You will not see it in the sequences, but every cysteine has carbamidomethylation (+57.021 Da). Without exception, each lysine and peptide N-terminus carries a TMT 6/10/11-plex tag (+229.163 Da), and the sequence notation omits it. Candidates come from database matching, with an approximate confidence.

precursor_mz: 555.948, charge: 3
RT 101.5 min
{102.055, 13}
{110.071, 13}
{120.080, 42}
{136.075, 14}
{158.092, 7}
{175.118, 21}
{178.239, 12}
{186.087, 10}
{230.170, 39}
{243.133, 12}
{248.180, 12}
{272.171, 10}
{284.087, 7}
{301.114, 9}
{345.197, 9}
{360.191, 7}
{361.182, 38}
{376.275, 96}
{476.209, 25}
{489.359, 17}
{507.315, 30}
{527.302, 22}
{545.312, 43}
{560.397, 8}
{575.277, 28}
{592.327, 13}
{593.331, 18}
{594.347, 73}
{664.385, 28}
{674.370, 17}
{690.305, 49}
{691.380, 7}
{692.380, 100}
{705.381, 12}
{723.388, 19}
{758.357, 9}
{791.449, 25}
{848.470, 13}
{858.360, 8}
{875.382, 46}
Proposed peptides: {"DLSFVGQDVDGER": "firm, 99%"}
PTMs: only the fixed ones
Calculated mass: 1664.8209 Da
Source protein: CTP synthase (CTPS2, A0ABI7W2S4)
Organism: Felis catus
Measured neutral mass: 1664.822 Da
Fragment ions: y1 (175.12), y3 (361.18), y4 (476.21), y5 (575.28), y6 (690.31), y8 (875.38), b1 (345.20), b3 (545.31), b4 (692.38), b5 (791.45), b6 (848.47), y1-NH3 (158.09), y8-NH3 (858.36), b3-H2O (527.30), b4-H2O (674.37), a4 (664.39), GQ internal (186.09), GQD internal (301.11), imm E (102.06), imm F (120.08), tag ion (230.17)

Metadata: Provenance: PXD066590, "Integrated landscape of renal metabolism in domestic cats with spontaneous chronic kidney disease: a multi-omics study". Source species: Felis catus. The sample: material: kidney cortex. The digesting enzyme was trypsin. Note that the instrument was Orbitrap Fusion Lumos.